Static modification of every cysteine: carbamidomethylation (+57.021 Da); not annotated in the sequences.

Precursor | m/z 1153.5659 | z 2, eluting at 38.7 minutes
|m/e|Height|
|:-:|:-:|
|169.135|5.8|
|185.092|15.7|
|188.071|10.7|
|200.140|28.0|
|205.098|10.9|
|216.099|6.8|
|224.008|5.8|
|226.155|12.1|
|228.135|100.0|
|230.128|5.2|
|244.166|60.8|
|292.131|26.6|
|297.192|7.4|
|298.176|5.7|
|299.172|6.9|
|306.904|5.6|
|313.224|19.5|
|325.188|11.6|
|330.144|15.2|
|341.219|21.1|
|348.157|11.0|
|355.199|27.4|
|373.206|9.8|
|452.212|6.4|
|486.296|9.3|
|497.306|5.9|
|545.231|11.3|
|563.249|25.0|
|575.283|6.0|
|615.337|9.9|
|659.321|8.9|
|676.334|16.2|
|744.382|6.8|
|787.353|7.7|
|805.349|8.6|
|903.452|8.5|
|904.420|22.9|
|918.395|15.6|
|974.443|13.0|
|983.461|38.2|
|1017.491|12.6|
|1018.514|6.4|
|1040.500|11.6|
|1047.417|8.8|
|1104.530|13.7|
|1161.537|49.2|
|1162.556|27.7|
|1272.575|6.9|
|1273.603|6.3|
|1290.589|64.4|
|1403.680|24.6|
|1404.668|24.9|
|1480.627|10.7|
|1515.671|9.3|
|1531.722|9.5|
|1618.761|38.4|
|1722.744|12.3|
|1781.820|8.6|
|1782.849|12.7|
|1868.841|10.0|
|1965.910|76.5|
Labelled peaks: int. PS = 185.092; a3 = 200.140; int. SQ = 216.099; y2-18 = 226.155; b3 = 228.135; y2 = 244.166; int. LPS = 298.176; a4 = 313.224; int. PSY-18 = 330.144; b4 = 341.219; int. PSY = 348.157; y3-18 = 355.199; y3 = 373.206; y4 = 486.296; int. PSYSQ = 563.249; y5 = 615.337; int. PSYSQI = 676.334; y6 = 744.382; b9 = 903.452; y7 = 904.420; y17-18^2 = 974.443; y17^2 = 983.461; y8 = 1017.491; y9 = 1104.530; y10 = 1161.537; y11-18 = 1272.575; y11 = 1290.589; y12 = 1403.680; y13 = 1531.722; y14 = 1618.761; y15 = 1781.820; y16 = 1868.841; y17 = 1965.910
Peptide: GGILPSYSQIEGSLCEEIEPK, 0.99
Chemical formula: C100H160N24O36S | Calculated mass: 2305.1148 Da | Mass error: +1.1 ppm | Explained intensity: 73% | Bonds covered: 17 of 20 | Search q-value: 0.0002

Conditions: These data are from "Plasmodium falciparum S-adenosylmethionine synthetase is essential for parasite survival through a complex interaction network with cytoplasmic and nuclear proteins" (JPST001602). Sample conditions: organism: Plasmodium falciparum; strain: NF54; extract: streptavidin pull-down of biotinylated proteins; method: nanoLC-MS/MS Orbitrap Exploris 480 DDA positive mode. Protein digestion was performed with trypsin. For these spectra the fragmentation method was HCD.